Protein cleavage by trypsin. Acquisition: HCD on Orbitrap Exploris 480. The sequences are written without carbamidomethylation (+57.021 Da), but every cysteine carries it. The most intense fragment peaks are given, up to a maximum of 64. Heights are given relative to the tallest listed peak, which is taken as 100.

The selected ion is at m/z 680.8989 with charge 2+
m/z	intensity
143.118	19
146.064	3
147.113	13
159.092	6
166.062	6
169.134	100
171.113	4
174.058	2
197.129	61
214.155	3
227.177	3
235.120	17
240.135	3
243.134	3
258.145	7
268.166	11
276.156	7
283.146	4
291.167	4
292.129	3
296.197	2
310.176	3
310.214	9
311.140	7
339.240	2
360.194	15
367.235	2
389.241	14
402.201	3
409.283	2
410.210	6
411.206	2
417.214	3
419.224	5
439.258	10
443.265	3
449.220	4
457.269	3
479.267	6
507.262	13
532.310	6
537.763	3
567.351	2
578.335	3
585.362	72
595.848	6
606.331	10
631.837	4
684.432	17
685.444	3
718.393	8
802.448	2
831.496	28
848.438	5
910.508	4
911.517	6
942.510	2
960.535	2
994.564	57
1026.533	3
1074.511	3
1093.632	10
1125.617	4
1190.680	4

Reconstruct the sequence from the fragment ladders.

The neutral mass calculated from the precursor m/z 680.8989 and charge 2+ is 1359.783 Da.

From the C-terminus, the y series, with water plus one proton (19.018) as its origin:
y1 147.113: +128.095 = K
y2 276.156: +129.043 = E
y3 389.241: +113.085 = L/I
y5 585.362: +196.121 = a gap that may be P + V (this step gives no order)
y6 684.432: +99.070 = V
y7 831.496: +147.064 = F
y8 994.564: +163.068 = Y
y9 1093.632: +99.068 = V
y10 1190.680: +97.048 = P
Final y -> MH+: 170.11 = a gap that may be A + V, or G + L/I (this step gives no order)

b series, reading in from the N-terminus, initial value a proton (1.007):
b2 171.113: +170.106 = a gap that may be A + V, or G + L/I (this step gives no order)
b3 268.166: +97.053 = P
b4 367.235: +99.069 = V

Sequence with mass gaps: <gap 170.106>PVYFV<gap 196.121>LEK. L stands for leucine or isoleucine, which have the same mass.

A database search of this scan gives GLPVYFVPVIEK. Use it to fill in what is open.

GL accounts for the 170.106 gap (calc. 170.106).
PV accounts for the 196.121 gap (calc. 196.121).
Total: 1359.780 Da calculated, 1359.783 Da from the precursor.

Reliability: firm
Annotated peaks:
m/z 143.118: a2
m/z 147.113: y1
m/z 169.134: internal PV-CO
m/z 171.113: b2
m/z 197.129: internal PV
m/z 243.134: internal IE
m/z 258.145: y2-H2O
m/z 268.166: b3
m/z 276.156: y2
m/z 283.146: internal YF-CO
m/z 296.197: internal VPV
m/z 310.214: internal LPV
m/z 311.140: internal YF
m/z 339.240: a4
m/z 360.194: internal PVY
m/z 367.235: b4
m/z 389.241: y3
m/z 409.283: internal VPVI
m/z 410.210: internal VYF
m/z 439.258: internal PVIE
m/z 443.265: internal FVPV
m/z 507.262: internal PVYF
m/z 567.351: y5-H2O
m/z 585.362: y5
m/z 595.848: y10^2+
m/z 606.331: internal PVYFV
m/z 684.432: y6
m/z 831.496: y7
m/z 994.564: y8
m/z 1093.632: y9
m/z 1190.680: y10